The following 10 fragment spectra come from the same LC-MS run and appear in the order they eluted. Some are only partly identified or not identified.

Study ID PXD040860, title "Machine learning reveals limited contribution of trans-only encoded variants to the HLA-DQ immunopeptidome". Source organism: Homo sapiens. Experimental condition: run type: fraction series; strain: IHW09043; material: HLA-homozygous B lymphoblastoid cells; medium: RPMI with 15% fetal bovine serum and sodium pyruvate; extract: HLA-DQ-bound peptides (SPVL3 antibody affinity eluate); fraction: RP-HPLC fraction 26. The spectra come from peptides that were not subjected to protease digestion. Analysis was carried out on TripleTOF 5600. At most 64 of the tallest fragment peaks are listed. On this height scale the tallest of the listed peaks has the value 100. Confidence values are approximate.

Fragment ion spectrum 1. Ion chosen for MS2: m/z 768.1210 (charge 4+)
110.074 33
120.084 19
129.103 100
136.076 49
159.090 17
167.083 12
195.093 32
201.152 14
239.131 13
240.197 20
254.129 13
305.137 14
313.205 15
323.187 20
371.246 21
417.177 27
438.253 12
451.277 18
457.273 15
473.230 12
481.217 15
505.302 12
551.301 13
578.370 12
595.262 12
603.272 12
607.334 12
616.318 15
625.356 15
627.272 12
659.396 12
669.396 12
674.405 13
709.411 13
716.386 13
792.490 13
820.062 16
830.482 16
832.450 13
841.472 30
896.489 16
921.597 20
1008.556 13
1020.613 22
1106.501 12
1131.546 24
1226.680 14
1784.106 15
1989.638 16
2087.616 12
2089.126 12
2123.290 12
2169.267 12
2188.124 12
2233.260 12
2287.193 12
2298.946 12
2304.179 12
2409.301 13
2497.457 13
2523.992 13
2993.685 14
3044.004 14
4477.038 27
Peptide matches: no confident match

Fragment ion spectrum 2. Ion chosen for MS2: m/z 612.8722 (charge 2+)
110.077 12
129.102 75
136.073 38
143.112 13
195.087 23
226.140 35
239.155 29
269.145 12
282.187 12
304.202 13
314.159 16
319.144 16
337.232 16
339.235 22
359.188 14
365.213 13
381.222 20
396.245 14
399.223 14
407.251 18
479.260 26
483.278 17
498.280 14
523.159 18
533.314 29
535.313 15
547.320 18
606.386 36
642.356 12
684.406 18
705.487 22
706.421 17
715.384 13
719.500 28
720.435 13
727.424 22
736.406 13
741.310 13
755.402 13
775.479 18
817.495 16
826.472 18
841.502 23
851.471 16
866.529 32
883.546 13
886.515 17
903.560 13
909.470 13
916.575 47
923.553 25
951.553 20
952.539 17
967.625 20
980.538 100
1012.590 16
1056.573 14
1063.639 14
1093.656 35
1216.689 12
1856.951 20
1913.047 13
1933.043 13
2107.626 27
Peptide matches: {"KPLPGIIM(+15.99)GGIL": "90%"}
Peak annotations: 339.235 = b3; 547.320 = b11^2; 606.386 = b6; 719.500 = b7; 866.529 = b8; 886.515 = y9; 916.575 = b10-64; 923.553 = b9; 1093.656 = b11

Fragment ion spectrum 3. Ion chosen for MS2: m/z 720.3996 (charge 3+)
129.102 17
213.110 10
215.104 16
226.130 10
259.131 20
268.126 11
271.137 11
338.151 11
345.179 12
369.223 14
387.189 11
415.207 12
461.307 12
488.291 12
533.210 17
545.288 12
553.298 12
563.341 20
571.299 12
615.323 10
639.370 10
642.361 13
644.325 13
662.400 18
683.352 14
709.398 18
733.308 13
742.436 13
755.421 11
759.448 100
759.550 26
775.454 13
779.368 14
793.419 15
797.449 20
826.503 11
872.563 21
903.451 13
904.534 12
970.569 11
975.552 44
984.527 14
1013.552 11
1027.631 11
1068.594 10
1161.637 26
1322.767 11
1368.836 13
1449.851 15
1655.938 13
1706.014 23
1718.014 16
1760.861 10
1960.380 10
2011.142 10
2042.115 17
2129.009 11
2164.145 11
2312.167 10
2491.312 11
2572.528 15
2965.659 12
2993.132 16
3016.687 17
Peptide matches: {"VDLGRKETVWCLPVLRQF": "90%"}
Peak annotations: 215.104 = b2; 563.341 = y4; 644.325 = b11^2; 662.400 = y5; 742.436 = y6-17; 759.448 = y6; 975.552 = y8; 1161.637 = y9; 2042.115 = y17-18

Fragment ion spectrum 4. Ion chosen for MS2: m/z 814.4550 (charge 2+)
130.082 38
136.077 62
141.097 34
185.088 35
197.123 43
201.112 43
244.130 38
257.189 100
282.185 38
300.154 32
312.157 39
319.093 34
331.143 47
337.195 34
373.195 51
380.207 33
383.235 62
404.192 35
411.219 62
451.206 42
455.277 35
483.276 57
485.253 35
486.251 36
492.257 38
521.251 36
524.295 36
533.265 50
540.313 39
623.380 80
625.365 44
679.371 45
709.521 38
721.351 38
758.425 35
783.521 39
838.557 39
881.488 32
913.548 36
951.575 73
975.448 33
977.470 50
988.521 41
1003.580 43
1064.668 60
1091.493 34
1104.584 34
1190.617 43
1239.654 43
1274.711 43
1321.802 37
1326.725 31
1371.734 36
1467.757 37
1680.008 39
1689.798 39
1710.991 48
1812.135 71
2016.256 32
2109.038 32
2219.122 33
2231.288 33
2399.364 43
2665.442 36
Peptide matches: {"APLEIVSKLLSENTN": "90%"}
Peak annotations: 282.185 = b3; 411.219 = b4; 623.380 = b6; 951.575 = b9; 1064.668 = b10; 1104.584 = y10

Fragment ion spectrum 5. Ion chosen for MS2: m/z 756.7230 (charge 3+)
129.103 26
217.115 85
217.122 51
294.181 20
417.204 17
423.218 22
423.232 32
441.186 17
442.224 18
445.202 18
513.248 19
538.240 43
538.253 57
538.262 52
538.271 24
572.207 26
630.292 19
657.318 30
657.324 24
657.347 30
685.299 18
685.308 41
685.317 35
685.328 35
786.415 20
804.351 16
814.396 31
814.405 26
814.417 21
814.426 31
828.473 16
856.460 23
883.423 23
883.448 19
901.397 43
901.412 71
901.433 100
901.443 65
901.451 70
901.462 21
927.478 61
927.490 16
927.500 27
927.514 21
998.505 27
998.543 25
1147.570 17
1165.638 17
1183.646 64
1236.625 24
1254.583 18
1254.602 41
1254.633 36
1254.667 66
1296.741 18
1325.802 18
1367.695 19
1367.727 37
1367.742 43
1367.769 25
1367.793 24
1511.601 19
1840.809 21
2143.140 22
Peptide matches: {"APPSYGQLIAQGAIPPVEDFPT": "90%"}
Peak annotations: 217.115 = y2; 786.415 = a8; 814.405 = b8; 883.423 = y8-18; 901.433 = y8; 927.490 = b9; 998.543 = b10; 1236.625 = b13-18; 1254.633 = b13; 1367.727 = b14

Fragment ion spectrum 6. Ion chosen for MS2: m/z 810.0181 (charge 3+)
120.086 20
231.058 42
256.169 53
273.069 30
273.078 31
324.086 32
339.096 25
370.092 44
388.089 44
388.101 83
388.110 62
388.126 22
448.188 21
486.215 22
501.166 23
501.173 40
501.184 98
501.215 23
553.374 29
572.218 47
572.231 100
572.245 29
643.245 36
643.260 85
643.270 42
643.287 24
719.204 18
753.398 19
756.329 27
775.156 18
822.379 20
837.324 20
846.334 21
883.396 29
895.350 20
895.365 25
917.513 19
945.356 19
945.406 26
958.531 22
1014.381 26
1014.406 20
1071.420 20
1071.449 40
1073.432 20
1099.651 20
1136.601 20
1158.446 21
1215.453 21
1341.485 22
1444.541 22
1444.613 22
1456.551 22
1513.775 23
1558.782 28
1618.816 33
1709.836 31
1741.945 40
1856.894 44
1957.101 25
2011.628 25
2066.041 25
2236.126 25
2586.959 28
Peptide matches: {"(+42.01)-DDDTAVLVIDNGSGMCKAGFAGDD": "90%"}
Peak annotations: 231.058 = y2-18; 273.069 = b2; 370.092 = b3-18; 388.101 = b3; 1014.406 = y10; 1071.420 = y11; 1158.446 = y12; 1215.453 = y13; 1444.541 = y15

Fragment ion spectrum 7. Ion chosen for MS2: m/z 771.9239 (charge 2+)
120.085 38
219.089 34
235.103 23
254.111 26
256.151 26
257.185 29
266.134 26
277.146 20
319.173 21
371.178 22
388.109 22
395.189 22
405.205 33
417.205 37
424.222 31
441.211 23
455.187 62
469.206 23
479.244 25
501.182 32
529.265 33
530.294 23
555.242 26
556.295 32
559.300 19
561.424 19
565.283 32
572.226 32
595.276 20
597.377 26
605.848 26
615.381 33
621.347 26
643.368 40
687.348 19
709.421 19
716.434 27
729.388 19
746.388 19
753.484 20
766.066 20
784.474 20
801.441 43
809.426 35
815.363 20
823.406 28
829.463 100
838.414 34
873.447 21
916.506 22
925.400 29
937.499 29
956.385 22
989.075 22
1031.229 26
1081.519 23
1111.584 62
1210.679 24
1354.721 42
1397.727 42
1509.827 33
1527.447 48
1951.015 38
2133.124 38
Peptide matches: {"WPGVYLLPGQVSGVA": "85%"}
Peak annotations: 266.134 = b2-18; 829.463 = b7; 1111.584 = b10; 1210.679 = b11; 1354.721 = b13

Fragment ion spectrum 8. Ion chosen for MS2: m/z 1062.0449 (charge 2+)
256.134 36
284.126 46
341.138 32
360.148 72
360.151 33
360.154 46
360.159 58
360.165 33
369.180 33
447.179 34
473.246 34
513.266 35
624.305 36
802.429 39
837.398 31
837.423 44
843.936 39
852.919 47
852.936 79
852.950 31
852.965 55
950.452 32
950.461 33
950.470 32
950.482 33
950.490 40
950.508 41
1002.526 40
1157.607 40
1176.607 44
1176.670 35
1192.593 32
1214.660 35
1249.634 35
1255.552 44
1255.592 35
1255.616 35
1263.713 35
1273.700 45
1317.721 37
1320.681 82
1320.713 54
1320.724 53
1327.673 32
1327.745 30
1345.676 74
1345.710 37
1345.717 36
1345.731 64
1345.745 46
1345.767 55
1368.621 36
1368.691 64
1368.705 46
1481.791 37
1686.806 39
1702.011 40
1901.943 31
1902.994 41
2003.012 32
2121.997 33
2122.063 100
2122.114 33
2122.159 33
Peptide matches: {"TPGEGSLIIRFSSPFDIADT": "90%"}
Peak annotations: 256.134 = b3; 624.305 = b7-18; 843.936 = b16-18^2; 852.936 = b16^2; 1002.526 = b19^2; 1255.592 = y11; 1317.721 = a13; 1345.710 = b13; 1368.691 = y12; 1481.791 = y13

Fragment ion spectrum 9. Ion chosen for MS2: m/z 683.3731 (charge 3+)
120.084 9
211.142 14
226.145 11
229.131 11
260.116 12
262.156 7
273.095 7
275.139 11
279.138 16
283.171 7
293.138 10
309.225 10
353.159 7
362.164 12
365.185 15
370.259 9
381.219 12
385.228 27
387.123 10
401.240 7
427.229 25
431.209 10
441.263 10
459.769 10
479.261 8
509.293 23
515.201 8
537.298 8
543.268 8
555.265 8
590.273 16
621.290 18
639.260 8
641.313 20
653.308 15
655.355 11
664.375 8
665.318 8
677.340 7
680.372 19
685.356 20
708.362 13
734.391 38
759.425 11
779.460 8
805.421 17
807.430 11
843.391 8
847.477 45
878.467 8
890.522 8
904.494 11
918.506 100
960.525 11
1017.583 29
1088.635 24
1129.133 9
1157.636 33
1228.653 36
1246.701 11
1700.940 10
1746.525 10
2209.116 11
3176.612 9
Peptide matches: {"IPPPGQSGLAVASALVDISQQ": "90%"}
Peak annotations: 211.142 = b2; 275.139 = y2; 362.164 = y3; 590.273 = y5; 734.391 = b8; 847.477 = b9; 890.522 = a10; 918.506 = b10; 960.525 = y9; 1017.583 = b11; 1088.635 = b12; 1157.636 = b13-18; 1228.653 = b14-18; 1246.701 = b14

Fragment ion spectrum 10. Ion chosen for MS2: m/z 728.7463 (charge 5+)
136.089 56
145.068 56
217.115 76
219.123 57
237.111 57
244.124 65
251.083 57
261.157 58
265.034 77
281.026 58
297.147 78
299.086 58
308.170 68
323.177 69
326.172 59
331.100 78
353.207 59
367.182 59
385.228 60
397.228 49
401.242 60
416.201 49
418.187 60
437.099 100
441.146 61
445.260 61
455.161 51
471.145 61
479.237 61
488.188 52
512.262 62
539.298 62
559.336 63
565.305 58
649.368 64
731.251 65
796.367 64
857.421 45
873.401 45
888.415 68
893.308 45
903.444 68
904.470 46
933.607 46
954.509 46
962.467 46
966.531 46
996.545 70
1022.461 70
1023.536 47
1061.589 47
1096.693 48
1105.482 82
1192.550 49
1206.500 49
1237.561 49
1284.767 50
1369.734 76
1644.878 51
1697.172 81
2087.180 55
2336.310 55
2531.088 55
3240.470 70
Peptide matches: unassigned